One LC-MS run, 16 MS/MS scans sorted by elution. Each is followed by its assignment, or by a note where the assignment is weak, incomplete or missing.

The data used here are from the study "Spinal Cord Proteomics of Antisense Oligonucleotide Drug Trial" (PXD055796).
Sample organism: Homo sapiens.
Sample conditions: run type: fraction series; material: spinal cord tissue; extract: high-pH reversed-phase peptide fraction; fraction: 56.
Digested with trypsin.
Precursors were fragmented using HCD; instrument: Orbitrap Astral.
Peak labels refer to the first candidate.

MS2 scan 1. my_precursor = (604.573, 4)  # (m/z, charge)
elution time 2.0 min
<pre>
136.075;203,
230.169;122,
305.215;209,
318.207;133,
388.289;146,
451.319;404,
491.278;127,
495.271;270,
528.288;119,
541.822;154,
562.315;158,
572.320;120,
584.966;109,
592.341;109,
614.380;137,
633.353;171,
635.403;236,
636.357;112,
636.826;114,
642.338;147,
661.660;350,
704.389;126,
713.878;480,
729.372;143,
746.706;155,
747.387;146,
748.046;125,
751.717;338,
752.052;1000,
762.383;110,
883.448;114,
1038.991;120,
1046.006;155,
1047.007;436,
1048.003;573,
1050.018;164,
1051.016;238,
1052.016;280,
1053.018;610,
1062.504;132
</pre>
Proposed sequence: unknown
Measured neutral mass: 2414.263 Da

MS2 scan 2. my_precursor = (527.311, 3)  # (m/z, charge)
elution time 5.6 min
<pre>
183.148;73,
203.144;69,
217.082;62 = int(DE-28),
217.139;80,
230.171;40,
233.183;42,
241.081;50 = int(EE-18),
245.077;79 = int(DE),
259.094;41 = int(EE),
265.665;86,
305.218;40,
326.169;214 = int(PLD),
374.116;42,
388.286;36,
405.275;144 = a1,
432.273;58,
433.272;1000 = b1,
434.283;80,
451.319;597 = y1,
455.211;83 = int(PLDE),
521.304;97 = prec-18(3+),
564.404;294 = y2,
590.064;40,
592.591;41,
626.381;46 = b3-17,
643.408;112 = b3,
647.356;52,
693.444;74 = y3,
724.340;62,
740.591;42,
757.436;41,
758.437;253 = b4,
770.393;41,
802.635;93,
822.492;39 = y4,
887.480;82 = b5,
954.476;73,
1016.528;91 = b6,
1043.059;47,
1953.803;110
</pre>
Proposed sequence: (+304.21)-QPLDEELK(+304.21) (99%)
Modifications: a TMTpro tag on the N-terminus and a TMTpro tag on K8
From protein: Sodium/potassium-transporting ATPase subunit alpha-1 (ATP1A1, P05023)
Measured neutral mass: 1578.911 Da

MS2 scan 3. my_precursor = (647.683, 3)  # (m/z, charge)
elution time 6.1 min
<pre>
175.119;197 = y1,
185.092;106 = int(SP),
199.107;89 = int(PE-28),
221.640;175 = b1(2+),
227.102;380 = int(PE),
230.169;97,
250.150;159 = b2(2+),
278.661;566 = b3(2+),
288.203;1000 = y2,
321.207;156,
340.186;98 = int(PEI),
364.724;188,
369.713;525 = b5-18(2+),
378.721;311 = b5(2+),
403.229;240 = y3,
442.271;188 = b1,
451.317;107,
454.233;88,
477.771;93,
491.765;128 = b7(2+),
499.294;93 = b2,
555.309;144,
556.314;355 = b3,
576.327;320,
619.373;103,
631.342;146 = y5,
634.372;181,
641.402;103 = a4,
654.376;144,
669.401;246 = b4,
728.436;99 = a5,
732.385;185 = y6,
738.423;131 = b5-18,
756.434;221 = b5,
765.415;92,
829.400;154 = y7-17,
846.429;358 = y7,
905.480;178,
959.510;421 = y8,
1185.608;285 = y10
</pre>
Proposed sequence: (+304.21)-HGGLSPEINTLDDIR (99%)
Modifications: a TMTpro tag on the N-terminus
From protein: Protein phosphatase 3 catalytic subunit alpha (PPP3CA, Q08209)
Measured neutral mass: 1940.027 Da

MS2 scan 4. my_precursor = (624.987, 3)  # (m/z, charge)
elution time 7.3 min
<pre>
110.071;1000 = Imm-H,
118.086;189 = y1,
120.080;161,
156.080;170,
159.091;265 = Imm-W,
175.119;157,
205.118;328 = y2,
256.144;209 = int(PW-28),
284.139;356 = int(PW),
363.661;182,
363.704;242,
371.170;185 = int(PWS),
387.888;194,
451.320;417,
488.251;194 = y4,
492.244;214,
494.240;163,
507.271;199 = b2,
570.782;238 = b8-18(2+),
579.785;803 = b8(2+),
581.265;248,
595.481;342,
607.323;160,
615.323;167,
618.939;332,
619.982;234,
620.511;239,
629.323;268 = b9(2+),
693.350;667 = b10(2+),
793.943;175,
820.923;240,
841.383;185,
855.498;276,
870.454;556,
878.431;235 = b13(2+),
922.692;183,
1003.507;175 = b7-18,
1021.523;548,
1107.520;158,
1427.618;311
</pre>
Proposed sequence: (+304.21)-SDSGQLEHVQPWSV (99%)
Modifications: a TMTpro tag on the N-terminus
From protein: ATP-dependent 6-phosphofructokinase, platelet type (PFKP, Q01813)
Measured neutral mass: 1871.939 Da

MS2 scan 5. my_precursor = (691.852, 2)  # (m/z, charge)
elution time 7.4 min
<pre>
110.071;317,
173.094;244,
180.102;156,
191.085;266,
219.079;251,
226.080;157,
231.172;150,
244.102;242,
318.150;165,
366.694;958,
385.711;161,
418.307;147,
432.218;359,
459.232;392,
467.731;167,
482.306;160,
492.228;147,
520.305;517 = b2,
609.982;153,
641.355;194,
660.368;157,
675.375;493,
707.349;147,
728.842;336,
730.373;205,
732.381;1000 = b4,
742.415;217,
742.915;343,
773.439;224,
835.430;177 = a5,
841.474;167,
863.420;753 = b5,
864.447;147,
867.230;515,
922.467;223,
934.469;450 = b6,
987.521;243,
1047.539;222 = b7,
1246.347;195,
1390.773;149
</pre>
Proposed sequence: (+304.21)-SQPDMAIM(+15.99)AV (99%)
Modifications: a TMTpro tag on the N-terminus and oxidation on M8
Measured neutral mass: 1381.689 Da

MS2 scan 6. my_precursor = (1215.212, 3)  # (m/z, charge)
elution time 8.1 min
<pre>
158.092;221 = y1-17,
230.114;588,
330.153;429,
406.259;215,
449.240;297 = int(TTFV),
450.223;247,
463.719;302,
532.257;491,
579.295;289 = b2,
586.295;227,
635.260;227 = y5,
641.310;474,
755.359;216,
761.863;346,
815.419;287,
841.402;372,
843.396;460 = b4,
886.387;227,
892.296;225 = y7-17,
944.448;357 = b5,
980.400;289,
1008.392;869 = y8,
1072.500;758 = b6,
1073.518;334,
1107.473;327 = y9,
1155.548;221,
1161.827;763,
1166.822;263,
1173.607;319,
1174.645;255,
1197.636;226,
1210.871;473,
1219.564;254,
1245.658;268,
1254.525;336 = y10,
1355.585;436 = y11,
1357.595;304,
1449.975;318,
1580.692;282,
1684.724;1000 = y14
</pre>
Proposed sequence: (+304.21)-NC(+57.02)TYTQVQ(+0.98)TRSADEPMTTFVVC(+57.02)NEC(+57.02)GNR (80%); or (+304.21)-NC(+57.02)TYTQVQTRSADEPMTTFVVC(+57.02)NEC(+57.02)GNR with an M+1 precursor (10%)
Deamidation and a 13C precursor both add about 1 Da.
From protein: Transcription elongation factor A protein 1 (TCEA1, P23193)
Measured neutral mass: 3642.614 Da

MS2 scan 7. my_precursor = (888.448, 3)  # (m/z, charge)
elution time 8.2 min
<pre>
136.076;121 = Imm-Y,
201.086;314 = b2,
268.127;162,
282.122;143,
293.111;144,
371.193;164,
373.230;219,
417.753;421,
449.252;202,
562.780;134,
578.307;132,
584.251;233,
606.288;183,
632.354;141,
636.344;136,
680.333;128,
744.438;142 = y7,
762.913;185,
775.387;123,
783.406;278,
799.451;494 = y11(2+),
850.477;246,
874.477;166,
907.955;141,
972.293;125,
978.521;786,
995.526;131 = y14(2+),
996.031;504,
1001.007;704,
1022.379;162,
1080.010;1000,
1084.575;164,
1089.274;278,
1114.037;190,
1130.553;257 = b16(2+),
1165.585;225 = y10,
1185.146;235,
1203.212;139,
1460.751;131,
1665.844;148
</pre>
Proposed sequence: AEAESWYQTK(+304.21)YEELQVTAGR (75%)
Measured neutral mass: 2662.322 Da

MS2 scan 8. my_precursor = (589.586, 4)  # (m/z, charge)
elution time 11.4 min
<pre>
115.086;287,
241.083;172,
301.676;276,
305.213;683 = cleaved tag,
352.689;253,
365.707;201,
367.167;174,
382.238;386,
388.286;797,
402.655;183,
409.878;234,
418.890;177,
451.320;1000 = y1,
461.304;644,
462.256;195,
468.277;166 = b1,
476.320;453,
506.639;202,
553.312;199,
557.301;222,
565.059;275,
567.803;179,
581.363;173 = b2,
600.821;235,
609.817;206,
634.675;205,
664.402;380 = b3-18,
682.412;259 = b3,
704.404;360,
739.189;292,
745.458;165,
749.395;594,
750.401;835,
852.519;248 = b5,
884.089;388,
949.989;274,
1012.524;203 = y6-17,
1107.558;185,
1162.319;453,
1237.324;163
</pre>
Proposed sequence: (+304.21)-YLTVAAVFRGRMSM(+15.99)K(+304.21) with an M+1 precursor (25%); or (+304.21)-YLTVAAVFRGRM(+15.99)SMK(+304.21) with an M+1 precursor (25%)
The doubt is over which residue is modified.
Measured neutral mass: 2354.315 Da (M+1 peak)

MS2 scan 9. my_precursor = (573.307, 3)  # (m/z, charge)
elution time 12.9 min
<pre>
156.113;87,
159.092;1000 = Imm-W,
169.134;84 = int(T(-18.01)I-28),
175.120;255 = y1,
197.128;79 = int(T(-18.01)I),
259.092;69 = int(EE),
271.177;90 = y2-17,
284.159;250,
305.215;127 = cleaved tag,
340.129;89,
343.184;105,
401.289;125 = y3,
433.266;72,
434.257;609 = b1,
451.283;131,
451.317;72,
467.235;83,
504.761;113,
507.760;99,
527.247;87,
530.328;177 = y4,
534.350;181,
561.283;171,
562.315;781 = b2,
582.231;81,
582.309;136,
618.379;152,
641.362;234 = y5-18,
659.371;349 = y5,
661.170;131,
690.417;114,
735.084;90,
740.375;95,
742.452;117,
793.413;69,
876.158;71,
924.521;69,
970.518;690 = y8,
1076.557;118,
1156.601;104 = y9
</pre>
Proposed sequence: (+304.21)-EQWDT(-18.01)IEELIR (55%); or (+304.21)-EQWD(-18.01)TIEELIR (30%)
The doubt is over which residue is modified.
From protein: 2,4-dienoyl-CoA reductase [(3E)-enoyl-CoA-producing], mitochondrial (DECR1, Q16698)
Measured neutral mass: 1716.899 Da

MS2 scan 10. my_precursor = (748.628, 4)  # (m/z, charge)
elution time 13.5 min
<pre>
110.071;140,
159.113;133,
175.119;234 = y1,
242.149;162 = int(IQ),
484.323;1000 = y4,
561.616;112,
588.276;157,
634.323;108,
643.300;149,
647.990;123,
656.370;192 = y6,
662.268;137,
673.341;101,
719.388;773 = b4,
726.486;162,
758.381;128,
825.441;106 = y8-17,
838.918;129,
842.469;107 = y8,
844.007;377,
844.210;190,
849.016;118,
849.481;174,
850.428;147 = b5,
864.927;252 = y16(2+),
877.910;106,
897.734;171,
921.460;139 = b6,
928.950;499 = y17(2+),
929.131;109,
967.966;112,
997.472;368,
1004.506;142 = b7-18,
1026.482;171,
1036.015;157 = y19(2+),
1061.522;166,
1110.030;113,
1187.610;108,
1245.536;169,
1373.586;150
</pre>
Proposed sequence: (+304.21)-LEGDMATIQVYEETSGVSVGDPVLR + a sodium ion in place of a proton (+21.982 Da) (site open) (40%)
Measured neutral mass: 2990.483 Da

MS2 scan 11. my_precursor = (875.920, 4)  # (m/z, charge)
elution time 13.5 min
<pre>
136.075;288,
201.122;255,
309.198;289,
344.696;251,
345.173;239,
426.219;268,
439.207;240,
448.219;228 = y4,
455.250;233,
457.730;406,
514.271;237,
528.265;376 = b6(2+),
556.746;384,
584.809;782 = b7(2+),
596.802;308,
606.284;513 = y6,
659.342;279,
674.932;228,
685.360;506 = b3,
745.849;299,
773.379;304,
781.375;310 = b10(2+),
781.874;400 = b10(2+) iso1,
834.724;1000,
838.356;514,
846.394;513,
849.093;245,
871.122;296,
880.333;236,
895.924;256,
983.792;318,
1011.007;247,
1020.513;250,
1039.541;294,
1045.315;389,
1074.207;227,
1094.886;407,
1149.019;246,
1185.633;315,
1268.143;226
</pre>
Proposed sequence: (+304.21)-DHQPC(+57.02)IIFMDEIDAIGGRRFSEGTSADR with an M+3 precursor (60%)
Measured neutral mass: 3499.651 Da (M+3 peak)

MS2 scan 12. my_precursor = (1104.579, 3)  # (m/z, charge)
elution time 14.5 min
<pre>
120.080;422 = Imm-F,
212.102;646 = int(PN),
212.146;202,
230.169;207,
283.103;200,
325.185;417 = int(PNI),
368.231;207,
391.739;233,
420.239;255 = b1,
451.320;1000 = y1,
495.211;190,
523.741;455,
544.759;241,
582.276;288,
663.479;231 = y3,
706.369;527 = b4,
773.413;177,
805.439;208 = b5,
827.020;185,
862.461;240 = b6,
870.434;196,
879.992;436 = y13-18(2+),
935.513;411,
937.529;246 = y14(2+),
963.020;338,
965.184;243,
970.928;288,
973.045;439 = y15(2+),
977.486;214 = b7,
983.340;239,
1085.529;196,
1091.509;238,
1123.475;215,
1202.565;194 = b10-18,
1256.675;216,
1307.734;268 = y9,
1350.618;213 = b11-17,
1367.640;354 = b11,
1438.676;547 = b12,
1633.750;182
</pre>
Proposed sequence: (+304.21)-DATNVGDEGGFAPNILEN(+0.98)SEALELVK(+304.21) (75%)
Measured neutral mass: 3310.715 Da

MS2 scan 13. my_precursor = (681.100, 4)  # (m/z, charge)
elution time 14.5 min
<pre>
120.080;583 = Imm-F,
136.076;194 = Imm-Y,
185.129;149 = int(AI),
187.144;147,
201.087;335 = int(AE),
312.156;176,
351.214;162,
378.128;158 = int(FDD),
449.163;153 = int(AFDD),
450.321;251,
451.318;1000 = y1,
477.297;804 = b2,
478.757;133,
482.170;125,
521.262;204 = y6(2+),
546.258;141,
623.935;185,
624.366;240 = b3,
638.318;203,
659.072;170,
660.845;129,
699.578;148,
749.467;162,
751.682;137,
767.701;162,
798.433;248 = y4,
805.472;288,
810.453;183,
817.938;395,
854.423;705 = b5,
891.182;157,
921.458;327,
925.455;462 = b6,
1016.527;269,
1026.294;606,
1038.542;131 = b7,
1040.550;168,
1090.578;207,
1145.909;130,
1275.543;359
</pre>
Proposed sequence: (+304.21)-TAFDDAIAELDTLNEDS(-18.01)YK(+304.21) (40%); or (+304.21)-TAFDDAIAELDTLNED(-18.01)SYK(+304.21) (40%)
The doubt is over which residue is modified.
Measured neutral mass: 2720.371 Da

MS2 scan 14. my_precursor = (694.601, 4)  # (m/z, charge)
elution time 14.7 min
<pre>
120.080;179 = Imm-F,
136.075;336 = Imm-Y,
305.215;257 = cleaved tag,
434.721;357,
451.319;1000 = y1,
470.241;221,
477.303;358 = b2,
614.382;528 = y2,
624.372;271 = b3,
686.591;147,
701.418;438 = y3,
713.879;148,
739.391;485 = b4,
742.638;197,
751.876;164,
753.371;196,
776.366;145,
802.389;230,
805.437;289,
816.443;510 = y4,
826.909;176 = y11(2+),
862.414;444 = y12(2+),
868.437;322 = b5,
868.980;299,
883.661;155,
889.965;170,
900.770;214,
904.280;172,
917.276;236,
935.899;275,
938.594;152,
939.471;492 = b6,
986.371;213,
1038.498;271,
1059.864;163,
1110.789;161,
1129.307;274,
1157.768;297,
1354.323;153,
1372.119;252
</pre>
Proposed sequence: (+304.21)-TAFDEAIAELDTLNEDSYK(+304.21) with a sodium ion in place of a proton (+21.982 Da); the site is not settled (90%)
From protein: 14-3-3 protein theta (YWHAQ, P27348)
Measured neutral mass: 2774.375 Da

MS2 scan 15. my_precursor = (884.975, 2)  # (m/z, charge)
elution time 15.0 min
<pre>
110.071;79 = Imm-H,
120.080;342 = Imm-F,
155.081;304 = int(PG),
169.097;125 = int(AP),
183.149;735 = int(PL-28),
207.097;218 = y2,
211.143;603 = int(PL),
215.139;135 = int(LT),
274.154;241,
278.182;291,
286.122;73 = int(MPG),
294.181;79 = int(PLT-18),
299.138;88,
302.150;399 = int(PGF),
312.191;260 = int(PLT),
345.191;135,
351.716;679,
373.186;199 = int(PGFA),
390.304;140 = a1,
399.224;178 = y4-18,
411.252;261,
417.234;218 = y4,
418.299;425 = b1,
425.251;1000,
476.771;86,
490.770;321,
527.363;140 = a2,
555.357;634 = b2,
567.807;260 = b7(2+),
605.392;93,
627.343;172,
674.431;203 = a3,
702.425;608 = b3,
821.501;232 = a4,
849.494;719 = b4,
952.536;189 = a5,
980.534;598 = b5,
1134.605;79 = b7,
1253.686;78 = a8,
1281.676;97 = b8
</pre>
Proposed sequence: (+304.21)-LHFFMPGFAPLTS (99%)
Modifications: a TMTpro tag on the N-terminus
Measured neutral mass: 1767.935 Da

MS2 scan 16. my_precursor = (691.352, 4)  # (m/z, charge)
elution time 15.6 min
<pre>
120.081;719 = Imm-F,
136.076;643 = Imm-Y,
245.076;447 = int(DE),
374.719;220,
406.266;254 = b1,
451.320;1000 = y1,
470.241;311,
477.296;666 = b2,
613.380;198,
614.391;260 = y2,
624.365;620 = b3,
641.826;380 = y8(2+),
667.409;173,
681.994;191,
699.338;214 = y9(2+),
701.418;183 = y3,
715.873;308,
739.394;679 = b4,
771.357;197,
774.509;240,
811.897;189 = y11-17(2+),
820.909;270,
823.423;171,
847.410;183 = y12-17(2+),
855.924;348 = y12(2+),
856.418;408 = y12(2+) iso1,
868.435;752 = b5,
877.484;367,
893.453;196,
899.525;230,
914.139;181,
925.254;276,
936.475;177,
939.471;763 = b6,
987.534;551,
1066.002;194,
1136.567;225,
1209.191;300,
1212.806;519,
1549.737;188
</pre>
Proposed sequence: (+304.21)-TAFDEAIAELDTLSEESYK(+304.21) with a sodium ion in place of a proton (+21.982 Da); the site is not settled (90%)
From protein: 14-3-3 protein zeta/delta (YWHAZ, P63104)
Measured neutral mass: 2761.379 Da